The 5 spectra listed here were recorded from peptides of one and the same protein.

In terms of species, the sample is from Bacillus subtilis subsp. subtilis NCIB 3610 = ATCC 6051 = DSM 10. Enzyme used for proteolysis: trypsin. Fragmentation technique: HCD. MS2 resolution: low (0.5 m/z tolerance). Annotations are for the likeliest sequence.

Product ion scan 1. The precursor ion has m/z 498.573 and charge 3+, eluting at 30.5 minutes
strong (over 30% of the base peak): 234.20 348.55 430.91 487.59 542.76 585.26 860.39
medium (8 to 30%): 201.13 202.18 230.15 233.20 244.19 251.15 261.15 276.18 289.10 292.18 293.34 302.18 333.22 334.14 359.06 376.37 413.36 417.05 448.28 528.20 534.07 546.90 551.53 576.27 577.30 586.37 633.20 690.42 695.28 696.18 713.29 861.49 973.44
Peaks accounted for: y2 +SK = 234.20 | y3 +V = 333.22 | y4 +D = 448.28 | y5 +H = 585.26 | y6 +Q = 713.29 | y7 +F = 860.39 | y7(2+) = 430.91 | y8 +L = 973.44 | y8(2+) = 487.59 | y9(2+) +Q = 551.53 | y10(2+) +Y = 633.20 | y11(2+) +D = 690.42 | b2 +ND = 230.15 | a2 = 202.18 | y5 M+1 = 586.37 | y7 M+1 = 861.49
Likeliest peptide: NDYQLFQHDVSK
Certainty: 0.99

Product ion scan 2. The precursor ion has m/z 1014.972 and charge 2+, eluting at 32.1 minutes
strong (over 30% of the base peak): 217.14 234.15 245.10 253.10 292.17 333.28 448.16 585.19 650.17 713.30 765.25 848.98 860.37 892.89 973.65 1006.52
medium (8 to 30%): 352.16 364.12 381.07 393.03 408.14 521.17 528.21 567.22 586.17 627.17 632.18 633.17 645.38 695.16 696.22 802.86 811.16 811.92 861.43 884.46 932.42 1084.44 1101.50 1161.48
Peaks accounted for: y2 +SK = 234.15 | y3 +V = 333.28 | y4 +D = 448.16 | y5 +H = 585.19 | y6 +Q = 713.30 | y7 +F = 860.37 | y8 +L = 973.65 | y9 +Q = 1101.50 | y14(2+) = 892.89 | b2 +DE = 245.10 | b3 +Y = 408.14 | b5 +KN = 650.17 | b6 +D = 765.25 | b13(2+) = 848.98 | y5-18 = 567.22 | y6-18 = 695.16 | y6-17 = 696.22 | y9-17 = 1084.44 | b5-18 = 632.18 | a2 = 217.14 | y5 M+1 = 586.17 | y7 M+1 = 861.43
Likeliest peptide: DEYKNDYQLFQHDVSK
Certainty: 0.99

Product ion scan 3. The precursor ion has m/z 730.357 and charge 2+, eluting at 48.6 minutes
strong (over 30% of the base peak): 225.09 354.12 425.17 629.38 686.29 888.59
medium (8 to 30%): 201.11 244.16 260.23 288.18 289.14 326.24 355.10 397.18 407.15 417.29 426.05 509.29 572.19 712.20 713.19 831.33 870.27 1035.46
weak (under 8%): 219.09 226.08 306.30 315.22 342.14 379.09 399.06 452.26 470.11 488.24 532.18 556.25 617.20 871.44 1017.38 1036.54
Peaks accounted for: y2 +LR = 288.18 | y3 +E = 417.29 | y4 +D = 532.18 | y5 +P = 629.38 | y8 +GTT = 888.59 | y9 +F = 1035.46 | b2 +(pyro)-QI = 225.09 | b3 +E = 354.12 | b4 +A = 425.17 | b5 +F = 572.19 | y9-18 = 1017.38 | y9-18(2+) = 509.29 | b4-18 = 407.15 | b7-18 = 712.20 | a3 = 326.24 | a4 = 397.18 | b8 or y7 = 831.33 | b3 M+1 = 355.10 | b4 M+1 = 426.05 | y9 M+1 = 1036.54
Likeliest peptide: (pyro)-QIEAFGTTPDELR
Certainty: 0.99

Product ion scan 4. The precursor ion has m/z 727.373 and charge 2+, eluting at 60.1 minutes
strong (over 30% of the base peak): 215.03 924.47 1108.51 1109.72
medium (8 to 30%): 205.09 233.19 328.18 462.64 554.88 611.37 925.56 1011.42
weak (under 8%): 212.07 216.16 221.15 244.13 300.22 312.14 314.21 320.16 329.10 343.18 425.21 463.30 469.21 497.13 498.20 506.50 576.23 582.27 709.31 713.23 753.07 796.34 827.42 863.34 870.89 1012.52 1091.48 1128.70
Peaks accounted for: y3 +FFR = 469.21 | y4 +L = 582.27 | y6 +NM = 827.42 | y7 +P = 924.47 | y7(2+) = 462.64 | y8 +S = 1011.42 | y9 +P = 1108.51 | y9(2+) = 554.88 | y10(2+) +I = 611.37 | b2 +MT = 233.19 | y9-17 = 1091.48 | b2-18 = 215.03 | b3-18 = 328.18 | b4-18 = 425.21 | a2 = 205.09 | y7 M+1 = 925.56 | y8 M+1 = 1012.52
Likeliest peptide: MTIPSPNMLFFR
Certainty: 0.99

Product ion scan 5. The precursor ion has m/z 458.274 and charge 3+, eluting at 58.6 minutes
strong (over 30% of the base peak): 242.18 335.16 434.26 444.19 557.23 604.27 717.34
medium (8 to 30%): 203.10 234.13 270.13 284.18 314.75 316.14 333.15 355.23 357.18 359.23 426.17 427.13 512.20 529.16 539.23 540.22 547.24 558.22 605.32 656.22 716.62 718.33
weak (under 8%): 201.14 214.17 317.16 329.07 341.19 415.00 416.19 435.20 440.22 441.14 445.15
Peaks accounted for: y2 +SK = 234.13 | y3 +T = 335.16 | y4 +V = 434.26 | y5 +L = 547.24 | y6 +G = 604.27 | y7 +L = 717.34 | y7(2+) = 359.23 | b2 +SD = 203.10 | b3 +L = 316.14 | b4 +Q = 444.19 | b5 +L = 557.23 | b6 +V = 656.22 | b4-18 = 426.17 | b5-18 = 539.23 | b5-17 = 540.22 | y4 M+1 = 435.20 | b4 M+1 = 445.15 | b5 M+1 = 558.22 | y6 M+1 = 605.32 | y7 M+1 = 718.33
Likeliest peptide: SDLQLVLGLVTSK
Certainty: 0.99

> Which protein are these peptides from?
Uncharacterized protein YxjG (yxjG, P42318).

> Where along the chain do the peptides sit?
MTIPSPNMLFFR (147-158), DEYKNDYQLFQHDVSK (164-179), NDYQLFQHDVSK (168-179), QIEAFGTTPDELR (214-226), SDLQLVLGLVTSK (302-314).

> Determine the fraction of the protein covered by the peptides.
The coverage comes to 54 of 378 residues, or 14%.